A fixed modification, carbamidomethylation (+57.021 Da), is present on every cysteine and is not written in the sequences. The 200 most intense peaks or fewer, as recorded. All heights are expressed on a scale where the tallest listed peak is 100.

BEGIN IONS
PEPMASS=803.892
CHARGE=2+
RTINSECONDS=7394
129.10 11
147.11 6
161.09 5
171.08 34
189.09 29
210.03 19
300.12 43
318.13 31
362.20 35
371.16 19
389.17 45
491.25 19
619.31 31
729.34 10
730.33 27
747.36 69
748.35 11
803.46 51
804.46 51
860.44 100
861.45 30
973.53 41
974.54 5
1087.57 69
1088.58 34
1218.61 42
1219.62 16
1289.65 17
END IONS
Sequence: STEAMNLLQQESQK, high
Bonds covered: 11 of 13
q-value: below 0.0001
Protein's organism: Pseudomonas putida
Precursor neutral mass: 1605.769 Da
Order not fixed by the main ion series: S1-T2, S12-Q13
Peak identities:
mz,ion
129.10,y1-H2O
147.11,y1
161.09,a2
171.08,b2-H2O
189.09,b2
300.12,b3-H2O
318.13,b3
362.20,y3
371.16,b4-H2O
389.17,b4
491.25,y4
619.31,y5
730.33,y6-NH3
747.36,y6
748.35,y6 isotope
860.44,y7
861.45,y7 isotope
973.53,y8
974.54,y8 isotope
1087.57,y9
1088.58,y9 isotope
1218.61,y10
1219.62,y10 isotope
1289.65,y11

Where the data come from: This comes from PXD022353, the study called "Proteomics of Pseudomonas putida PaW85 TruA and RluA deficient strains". Sample source (organism): Pseudomonas putida KT2440. Experimental condition: strain: PaW85 (KT2440 isogenic); material: whole cells; genotype: wild type; medium: M9 glucose + casamino acids; time: mid-log phase. enzyme=trypsin. The mass spectrometer was LTQ Orbitrap XL.